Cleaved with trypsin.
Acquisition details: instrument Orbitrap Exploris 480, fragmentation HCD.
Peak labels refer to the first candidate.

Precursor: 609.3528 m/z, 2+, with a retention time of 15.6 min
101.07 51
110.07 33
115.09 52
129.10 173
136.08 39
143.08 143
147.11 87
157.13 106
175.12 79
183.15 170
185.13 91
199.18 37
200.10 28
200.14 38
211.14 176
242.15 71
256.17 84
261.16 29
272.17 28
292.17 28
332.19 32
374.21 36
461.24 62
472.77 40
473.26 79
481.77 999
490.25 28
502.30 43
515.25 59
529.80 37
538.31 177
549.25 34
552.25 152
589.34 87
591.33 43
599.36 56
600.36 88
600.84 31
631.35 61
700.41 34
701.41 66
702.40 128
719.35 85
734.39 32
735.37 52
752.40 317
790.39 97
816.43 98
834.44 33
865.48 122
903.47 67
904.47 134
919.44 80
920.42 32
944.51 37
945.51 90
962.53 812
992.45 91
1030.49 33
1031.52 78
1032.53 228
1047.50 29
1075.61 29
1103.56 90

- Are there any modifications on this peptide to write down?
  The answer is no.

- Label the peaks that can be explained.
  {"y_1+": 147.11, "y_2+": 261.16, "y_3+": 332.19, "y_4+": 461.24, "y_5+": 589.34, "y_6+": 752.40, "y_7+": 865.48, "y_8+": 962.53, "y_8++": 481.77, "y_9+": 1075.61, "y_9++": 538.31, "b_2+": 143.08, "b_3+": 256.17, "y_1-H2O+": 129.10, "y_6-H2O+": 734.39, "y_6-NH3+": 735.37, "y_8-NH3+": 945.51, "y_8-H2O++": 472.77, "y_8-NH3++": 473.26, "y_9-NH3++": 529.80, "a_2+": 115.09, "precursor-NH3++": 600.84, "AL-CO internal": 157.13, "LP-CO internal": 183.15, "AL internal": 185.13, "LP internal": 211.14, "YK internal": 292.17, "PIY internal": 374.21, "PIYK internal": 502.30, "PIYKE internal": 631.35, "imm. Y": 136.08}

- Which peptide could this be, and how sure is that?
  AALPIYKEANK - firm, 99%
Likely co-fragmented peptide: VAQEAGLDMQR [z=2] - y_1+ 175.12, y_4+ 549.25, y_6+ 719.35, y_7+ 790.39, y_8+ 919.44, y_9+ 1047.50